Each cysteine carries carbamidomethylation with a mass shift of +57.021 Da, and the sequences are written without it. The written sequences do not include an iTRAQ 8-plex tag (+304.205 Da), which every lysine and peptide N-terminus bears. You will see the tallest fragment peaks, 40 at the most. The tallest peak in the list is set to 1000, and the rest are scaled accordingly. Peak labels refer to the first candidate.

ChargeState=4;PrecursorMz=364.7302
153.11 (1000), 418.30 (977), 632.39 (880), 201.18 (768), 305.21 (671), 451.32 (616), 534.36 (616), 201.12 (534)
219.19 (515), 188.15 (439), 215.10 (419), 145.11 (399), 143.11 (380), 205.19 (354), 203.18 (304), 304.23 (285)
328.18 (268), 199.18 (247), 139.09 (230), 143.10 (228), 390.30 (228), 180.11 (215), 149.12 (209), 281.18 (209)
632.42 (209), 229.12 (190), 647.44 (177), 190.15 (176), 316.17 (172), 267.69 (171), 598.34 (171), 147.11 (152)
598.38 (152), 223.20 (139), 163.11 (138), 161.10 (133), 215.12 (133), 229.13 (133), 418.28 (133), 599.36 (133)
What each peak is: 451.32 [y_1 +K]; 598.34 [y_2 +M(ox)]; 418.30 [b_1 +I]; 632.39 [b_3 +VD]; 647.44 [y_3-CH4SO]; 390.30 [a_1]; 305.21 [cleaved tag]
Putative peptide: IVDLIM(ox)K
Chance of being right: 95%
Modifications: oxidation on M6
Calculated mass: 1454.8992 Da
Intensity explained: 28%
Bonds covered: 4 of 6
Observed mass: 1454.892 Da

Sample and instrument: Biological source: Felis catus. Sample details: time: 7 days post-infection. The peptides result from digestion with trypsin. Acquired on TripleTOF 5600.